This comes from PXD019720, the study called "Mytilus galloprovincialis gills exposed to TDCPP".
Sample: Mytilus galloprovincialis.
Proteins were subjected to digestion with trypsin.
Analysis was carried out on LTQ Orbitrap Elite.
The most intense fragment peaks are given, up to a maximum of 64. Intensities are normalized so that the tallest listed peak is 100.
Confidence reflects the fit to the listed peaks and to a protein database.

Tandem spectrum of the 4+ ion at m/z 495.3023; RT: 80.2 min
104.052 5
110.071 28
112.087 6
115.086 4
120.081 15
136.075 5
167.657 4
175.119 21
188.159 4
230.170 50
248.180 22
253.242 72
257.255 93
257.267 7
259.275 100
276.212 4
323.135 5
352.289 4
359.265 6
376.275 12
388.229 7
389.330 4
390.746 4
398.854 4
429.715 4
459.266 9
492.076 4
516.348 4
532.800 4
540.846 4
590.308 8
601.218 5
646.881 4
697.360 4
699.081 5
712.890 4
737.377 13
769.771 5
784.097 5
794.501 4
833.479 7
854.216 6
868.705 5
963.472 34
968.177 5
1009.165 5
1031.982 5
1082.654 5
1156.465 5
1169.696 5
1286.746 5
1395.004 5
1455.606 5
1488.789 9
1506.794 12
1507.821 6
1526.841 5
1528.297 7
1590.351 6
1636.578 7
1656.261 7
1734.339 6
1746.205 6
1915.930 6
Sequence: (tmt)-K(tmt)AK(tmt)PEFMAAAAR
Probability correct: 99%
Monoisotopic mass: 1977.1802 Da; Bonds covered: 6 of 11
Peak annotations:
ion	m/z
y1	175.12
y4	388.23
y5	459.27
y6	590.31
y7	737.38
y9	963.47
Imm-M	104.05
Imm-R-17	112.09
Imm-F	120.08
cleaved tag	230.17